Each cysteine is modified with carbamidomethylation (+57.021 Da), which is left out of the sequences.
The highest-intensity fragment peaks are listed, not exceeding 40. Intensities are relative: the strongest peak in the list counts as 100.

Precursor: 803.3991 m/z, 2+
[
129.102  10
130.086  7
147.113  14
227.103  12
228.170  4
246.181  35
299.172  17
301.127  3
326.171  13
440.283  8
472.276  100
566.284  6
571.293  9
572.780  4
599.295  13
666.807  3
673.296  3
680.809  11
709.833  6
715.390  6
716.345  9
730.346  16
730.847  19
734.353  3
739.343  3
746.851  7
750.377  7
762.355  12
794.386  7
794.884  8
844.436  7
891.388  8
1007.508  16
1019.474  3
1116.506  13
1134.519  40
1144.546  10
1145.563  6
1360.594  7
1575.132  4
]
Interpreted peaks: 129.10 (y1-H2O), 130.09 (y1-NH3), 147.11 (y1), 227.10 (int. PE), 228.17 (y2-H2O), 246.18 (y2), 299.17 (b3), 301.13 (int. YH), 326.17 (int. PEV), 472.28 (y4), 571.29 (a5), 572.78 (y9 2+), 599.30 (b5), 680.81 (b11 2+), 709.83 (y11-NH3 2+), 715.39 (y6), 730.35 (b12 2+), 730.85 (b12 2+ isotope), 746.85 (y12 2+), 762.36 (b6), 794.39 (precursor-H2O 2+), 794.88 (precursor-NH3 2+), 844.44 (y7), 891.39 (b7), 1007.51 (y8), 1019.47 (b8), 1116.51 (b9-H2O), 1134.52 (b9), 1144.55 (y9), 1360.59 (b11)
Potential peptides: {"IGQYHYEKDPEVK": 0.99}
Modifications: none; Chemical formula: C73H108N18O23; Precursor mass error: +0.1 ppm; Cleavages seen: 10 of 12; Species: Psylliodes chrysocephalus; Neutral mass: 1604.784 Da

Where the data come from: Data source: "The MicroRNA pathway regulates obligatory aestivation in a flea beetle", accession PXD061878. Sample: Psylliodes chrysocephalus. Sample conditions: material: whole body, adult females (pool of 4). Digested with trypsin. Instrument: Q Exactive (fragmentation by HCD).